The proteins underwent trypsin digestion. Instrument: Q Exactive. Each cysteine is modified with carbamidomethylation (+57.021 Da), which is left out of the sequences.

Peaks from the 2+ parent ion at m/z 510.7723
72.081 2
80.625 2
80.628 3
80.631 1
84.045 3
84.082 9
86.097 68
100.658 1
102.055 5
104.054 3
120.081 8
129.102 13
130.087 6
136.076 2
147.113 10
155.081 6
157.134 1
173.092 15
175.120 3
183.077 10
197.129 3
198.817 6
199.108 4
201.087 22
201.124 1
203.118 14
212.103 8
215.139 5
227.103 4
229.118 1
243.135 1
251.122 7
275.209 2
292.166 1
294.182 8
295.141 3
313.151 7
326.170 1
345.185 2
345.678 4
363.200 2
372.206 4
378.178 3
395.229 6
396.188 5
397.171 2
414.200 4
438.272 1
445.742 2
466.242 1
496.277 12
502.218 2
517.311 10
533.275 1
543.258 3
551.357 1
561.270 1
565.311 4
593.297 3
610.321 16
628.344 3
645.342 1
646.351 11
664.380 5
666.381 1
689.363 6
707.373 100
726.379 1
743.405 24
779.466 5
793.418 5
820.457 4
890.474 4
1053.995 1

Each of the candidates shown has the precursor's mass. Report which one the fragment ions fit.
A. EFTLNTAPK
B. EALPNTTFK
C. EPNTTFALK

B.

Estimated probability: 0.99
Peak annotations:
84.05 → imm. E-H2O
84.08 → imm. K-NH3
86.10 → imm. L/I
102.06 → a(1)
120.08 → imm. F
129.10 → y(1)-H2O
130.09 → y(1)-NH3
147.11 → y(1)
173.09 → a(2)
183.08 → b(2)-H2O
201.09 → b(2)
212.10 → internal PN
294.18 → y(2)
295.14 → internal PNT-H2O
313.15 → internal PNT
345.19 → y(6)-H2O++
345.68 → y(6)-NH3++
395.23 → y(3)
414.20 → internal PNTT
496.28 → y(4)
561.27 → internal PNTTF
593.30 → y(5)-NH3
610.32 → y(5)
689.36 → y(6)-H2O
707.37 → y(6)
820.46 → y(7)
Likely interfering peptide: EIIDIYKK [z=2] - b(2) 243.14, y(2) 275.21, y(3) 438.27, y(4) 551.36, y(5) 666.38, y(6) 779.47